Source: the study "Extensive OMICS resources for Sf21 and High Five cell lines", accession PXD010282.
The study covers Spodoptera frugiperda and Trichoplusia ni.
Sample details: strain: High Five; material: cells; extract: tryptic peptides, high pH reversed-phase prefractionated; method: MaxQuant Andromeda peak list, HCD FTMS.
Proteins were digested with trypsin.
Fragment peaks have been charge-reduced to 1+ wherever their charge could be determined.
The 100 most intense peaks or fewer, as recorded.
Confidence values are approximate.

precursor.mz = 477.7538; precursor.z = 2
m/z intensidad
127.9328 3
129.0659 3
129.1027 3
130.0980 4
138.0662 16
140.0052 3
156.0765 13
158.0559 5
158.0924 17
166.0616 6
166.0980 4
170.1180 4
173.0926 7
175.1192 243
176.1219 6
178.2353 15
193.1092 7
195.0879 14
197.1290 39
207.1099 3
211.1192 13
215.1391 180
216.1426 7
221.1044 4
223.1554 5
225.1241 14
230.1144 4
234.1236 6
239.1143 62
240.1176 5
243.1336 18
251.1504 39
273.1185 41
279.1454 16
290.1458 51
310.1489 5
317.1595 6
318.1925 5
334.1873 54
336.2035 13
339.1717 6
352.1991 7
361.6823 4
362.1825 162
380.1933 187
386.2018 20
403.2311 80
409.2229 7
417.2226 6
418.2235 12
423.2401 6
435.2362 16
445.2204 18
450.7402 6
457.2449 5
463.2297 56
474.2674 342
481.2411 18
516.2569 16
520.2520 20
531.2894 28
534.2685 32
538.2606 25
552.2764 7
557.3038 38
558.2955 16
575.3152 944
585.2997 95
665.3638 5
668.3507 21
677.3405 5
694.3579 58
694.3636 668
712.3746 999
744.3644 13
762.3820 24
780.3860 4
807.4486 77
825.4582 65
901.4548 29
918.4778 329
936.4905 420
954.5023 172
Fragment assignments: 712.3746 is y6, 575.3152 is y5, 694.3636 is y6-H2O, 474.2674 is y4, 175.1192 is y1, 380.1933 is b3, 215.1391 is a2, 954.5023 is prec, 362.1825 is b3-H2O, 403.2311 is y3, 807.4486 is y7-H2O, 825.4582 is y7, 239.1143 is int. HT, 463.2297 is b4-H2O, 290.1458 is y2, 273.1185 is y2-NH3, 251.1504 is int. LH, 557.3038 is y5-H2O, 534.2685 is b5-H2O, 762.3820 is b7-H2O, 386.2018 is y3-NH3, 243.1336 is b2, 481.2411 is b4, 158.0924 is y1-NH3, 225.1241 is b2-H2O, 211.1192 is int. HT-CO, 216.1426 is a2 13C, 352.1991 is a3, 552.2764 is b5, 173.0926 is int. TA, 176.1219 is y1 13C, 310.1489 is int. HTA, 223.1554 is int. LH-CO, 665.3638 is b6, 457.2449 is y4-NH3, 240.1176 is int. HT 13C, 780.3860 is b7, 221.1044 is int. HT-H2O
ID: ELHTAIDR
Estimated probability: 99%
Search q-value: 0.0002 | Species: Trichoplusia ni